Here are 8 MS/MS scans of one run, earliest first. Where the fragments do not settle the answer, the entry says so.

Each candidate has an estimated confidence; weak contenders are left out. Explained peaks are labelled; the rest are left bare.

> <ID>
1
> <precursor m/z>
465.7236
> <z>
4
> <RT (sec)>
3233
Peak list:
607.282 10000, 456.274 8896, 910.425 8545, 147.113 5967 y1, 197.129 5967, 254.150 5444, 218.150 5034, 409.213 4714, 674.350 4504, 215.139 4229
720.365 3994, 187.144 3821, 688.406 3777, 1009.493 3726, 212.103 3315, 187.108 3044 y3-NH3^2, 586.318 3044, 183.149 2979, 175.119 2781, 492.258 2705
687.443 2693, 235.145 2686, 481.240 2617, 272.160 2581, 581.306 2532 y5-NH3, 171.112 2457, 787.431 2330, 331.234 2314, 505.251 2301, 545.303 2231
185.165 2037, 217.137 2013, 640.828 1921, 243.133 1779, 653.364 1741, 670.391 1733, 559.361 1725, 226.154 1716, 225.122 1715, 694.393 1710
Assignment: NSLC(cam)IENSC(cam)IAAHDKK
Match confidence: 0.60
Other possibilities: anything else (0.40)
Probable second peptide in the scan: LGTLVGEDKYGNK (3+), giving 171.112 is b2; 272.160 is b3; 481.240 is y4; 910.425 is y8; 1009.493 is y9

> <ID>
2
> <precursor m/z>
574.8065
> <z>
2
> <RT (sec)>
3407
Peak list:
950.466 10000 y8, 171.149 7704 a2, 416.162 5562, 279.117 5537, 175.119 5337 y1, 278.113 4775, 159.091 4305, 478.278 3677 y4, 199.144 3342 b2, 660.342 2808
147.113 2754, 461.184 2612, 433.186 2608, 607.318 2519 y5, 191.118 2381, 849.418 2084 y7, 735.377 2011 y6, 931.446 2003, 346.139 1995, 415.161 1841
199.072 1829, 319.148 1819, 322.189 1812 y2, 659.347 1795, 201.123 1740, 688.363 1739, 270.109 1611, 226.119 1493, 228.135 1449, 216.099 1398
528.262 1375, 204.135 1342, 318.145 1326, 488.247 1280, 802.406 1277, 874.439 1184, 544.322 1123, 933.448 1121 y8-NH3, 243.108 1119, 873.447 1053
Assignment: VVTNQEGVFR
Match confidence: 0.99
Other possibilities: none found

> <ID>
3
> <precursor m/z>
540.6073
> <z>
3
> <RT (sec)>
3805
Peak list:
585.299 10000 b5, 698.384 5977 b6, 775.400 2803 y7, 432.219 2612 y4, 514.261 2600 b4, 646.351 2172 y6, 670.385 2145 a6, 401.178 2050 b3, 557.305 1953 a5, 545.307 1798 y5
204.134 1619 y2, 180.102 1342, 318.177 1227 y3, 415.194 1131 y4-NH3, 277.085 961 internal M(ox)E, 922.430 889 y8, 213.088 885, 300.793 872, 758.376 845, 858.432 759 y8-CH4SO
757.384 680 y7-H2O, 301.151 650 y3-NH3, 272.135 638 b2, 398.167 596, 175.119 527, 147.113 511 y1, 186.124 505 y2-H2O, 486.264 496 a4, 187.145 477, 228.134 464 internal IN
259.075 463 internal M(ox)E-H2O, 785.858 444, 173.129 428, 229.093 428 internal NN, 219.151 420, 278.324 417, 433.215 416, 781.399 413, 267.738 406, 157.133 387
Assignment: RDEIAIM(ox)ETINNGK
Match confidence: 0.99
Other possibilities: none found

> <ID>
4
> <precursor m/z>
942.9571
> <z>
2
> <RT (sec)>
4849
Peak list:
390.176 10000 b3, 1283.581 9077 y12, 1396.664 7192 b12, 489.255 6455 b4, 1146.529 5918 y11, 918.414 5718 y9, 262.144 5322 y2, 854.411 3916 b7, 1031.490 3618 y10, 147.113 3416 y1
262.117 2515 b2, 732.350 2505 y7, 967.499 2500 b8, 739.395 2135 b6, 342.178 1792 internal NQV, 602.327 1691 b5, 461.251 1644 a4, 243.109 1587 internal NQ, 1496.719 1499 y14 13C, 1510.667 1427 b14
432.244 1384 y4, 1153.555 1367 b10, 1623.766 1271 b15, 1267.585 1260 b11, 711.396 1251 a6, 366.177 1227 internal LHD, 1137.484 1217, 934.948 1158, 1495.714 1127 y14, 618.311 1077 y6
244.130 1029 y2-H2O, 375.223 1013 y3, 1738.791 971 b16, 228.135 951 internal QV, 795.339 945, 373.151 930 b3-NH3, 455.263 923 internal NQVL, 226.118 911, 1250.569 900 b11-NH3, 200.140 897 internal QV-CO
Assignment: FNQVLHDIGENEGGIDK
Match confidence: 0.99
Other possibilities: none found

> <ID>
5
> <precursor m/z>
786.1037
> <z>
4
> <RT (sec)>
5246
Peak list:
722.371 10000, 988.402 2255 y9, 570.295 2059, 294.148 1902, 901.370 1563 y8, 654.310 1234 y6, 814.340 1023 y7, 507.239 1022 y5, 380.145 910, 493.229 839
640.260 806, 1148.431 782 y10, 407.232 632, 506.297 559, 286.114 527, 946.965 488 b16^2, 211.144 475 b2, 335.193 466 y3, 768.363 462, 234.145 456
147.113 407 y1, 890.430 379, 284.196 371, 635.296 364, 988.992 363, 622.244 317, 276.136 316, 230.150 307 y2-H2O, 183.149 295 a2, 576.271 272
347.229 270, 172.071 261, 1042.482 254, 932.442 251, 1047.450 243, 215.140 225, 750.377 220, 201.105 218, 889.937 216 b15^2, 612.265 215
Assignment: LPMPHLKDELHHSGWNTC(cam)SSC(cam)FGDSTK
Match confidence: 0.90
Other possibilities: none found

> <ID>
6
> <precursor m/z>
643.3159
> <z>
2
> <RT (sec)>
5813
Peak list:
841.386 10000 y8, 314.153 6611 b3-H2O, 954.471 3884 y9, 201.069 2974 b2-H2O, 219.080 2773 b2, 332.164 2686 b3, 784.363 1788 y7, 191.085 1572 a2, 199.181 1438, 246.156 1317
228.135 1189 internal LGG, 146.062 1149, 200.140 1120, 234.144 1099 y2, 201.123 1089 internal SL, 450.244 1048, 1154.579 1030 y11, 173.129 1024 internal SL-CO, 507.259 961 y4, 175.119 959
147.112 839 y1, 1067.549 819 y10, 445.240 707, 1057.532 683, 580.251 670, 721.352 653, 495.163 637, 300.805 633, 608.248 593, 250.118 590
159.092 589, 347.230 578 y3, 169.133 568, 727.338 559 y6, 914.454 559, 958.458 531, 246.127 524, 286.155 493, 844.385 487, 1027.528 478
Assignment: MSLLGGGYC(cam)ISK
Match confidence: 0.99
Other possibilities: none found

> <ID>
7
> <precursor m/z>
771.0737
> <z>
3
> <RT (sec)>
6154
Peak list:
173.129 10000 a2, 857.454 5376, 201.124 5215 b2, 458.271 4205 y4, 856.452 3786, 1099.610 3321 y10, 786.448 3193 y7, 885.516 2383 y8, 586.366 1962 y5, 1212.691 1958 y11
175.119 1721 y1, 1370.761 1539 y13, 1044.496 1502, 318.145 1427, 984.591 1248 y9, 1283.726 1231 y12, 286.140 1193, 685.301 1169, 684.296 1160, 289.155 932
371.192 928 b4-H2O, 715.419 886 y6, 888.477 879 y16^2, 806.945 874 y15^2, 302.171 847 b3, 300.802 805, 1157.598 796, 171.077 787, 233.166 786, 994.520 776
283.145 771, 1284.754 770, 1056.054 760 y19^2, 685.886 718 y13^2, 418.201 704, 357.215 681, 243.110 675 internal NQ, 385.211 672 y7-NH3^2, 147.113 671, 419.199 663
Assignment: TVTSFYNQSAIDVVAEKPSVR
Match confidence: 0.90
Other possibilities: none found

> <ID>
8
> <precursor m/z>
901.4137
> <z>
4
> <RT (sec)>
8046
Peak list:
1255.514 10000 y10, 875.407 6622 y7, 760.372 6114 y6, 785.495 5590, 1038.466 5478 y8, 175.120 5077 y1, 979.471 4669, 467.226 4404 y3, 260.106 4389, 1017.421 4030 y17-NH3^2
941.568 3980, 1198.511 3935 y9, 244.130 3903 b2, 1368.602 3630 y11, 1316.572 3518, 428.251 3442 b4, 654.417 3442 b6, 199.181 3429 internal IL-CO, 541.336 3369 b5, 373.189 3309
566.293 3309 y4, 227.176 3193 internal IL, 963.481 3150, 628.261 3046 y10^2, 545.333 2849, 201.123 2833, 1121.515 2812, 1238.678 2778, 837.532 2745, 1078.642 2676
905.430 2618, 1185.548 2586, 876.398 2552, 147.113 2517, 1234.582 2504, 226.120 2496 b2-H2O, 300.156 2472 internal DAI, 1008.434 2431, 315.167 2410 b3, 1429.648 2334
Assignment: KDAILLTDAFDFSDHC(cam)LNSALGC(cam)YDGHVYER
Match confidence: 0.90
Other possibilities: none found

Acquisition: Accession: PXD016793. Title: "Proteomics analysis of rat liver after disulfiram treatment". Material from Rattus norvegicus was analysed. The sample: strain: Sprague-Dawley; material: liver; treatment: none (standard diet alone); dose: 0 mg/kg body weight; medium: standard diet; time: 12 weeks. Digestion protease: trypsin. Fragmentation was carried out by HCD, with Q Exactive as the instrument.